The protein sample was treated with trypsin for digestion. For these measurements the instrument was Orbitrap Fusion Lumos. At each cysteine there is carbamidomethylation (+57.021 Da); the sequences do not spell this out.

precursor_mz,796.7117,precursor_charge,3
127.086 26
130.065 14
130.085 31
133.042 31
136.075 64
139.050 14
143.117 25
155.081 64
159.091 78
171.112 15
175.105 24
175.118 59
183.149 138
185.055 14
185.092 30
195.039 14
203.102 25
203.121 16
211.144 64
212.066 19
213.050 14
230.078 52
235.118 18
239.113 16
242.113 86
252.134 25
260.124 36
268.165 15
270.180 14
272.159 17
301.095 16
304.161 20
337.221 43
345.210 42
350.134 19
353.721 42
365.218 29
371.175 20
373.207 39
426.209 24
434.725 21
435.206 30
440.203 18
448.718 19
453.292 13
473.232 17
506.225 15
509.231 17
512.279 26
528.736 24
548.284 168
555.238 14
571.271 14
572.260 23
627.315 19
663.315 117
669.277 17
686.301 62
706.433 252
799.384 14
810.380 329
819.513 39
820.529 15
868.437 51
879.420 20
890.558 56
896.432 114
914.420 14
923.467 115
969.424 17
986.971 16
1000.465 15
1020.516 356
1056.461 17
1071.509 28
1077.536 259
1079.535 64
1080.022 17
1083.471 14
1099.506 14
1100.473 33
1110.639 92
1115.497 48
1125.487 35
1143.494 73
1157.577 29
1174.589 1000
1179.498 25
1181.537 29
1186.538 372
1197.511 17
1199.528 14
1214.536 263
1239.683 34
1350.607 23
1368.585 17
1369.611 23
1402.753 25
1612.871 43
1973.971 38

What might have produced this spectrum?
DNWNRPICSAPGPLFDLMER
Assignment confidence: 0.99
Not ruled out: n/a

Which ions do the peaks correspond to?
175.12 y1, 304.16 y2, 435.21 y3, 548.28 y4, 663.32 y5, 810.38 y6, 923.47 y7, 1020.52 y8, 1077.54 y9, 1174.59 y10, 986.97 y17(2+), 1080.02 y18(2+), 230.08 b2, 686.30 b5, 896.43 b7, 448.72 b7(2+), 1056.46 b8, 528.74 b8(2+), 1143.49 b9, 572.26 b9(2+), 1214.54 b10, 1368.59 b12, 1157.58 y10-17, 1071.51 y18-17(2+), 212.07 b2-18, 213.05 b2-17, 669.28 b5-17, 879.42 b7-17, 440.20 b7-17(2+), 1125.49 b9-18, 1197.51 b10-17, 1350.61 b12-18, 868.44 a7, 1115.50 a9, 1186.54 a10, 127.09 int(PG-28), 155.08 int(PG), 183.15 int(PI-28), 211.14 int(PI), 252.13 int(PGP), 268.17 int(GPL), 365.22 int(PGPL), 371.18 int(PIC), 571.27 int(NWNR), 627.32 int(PGPLFD), 133.04 immonium C(cam), 159.09 immonium W

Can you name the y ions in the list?
y1, y2, y3, y4, y5, y6, y7, y8, y9, y10, y17 and y18.

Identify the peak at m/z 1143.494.
At m/z 1143.494: b9, corresponding to the first 9 residues (DNWNRPICS), charge 1+.

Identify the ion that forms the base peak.
m/z 1174.589 is assigned as y10, that is, the last 10 residues (PGPLFDLMER), charge 1+.

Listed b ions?
b2, b5, b7, b8, b9, b10 and b12.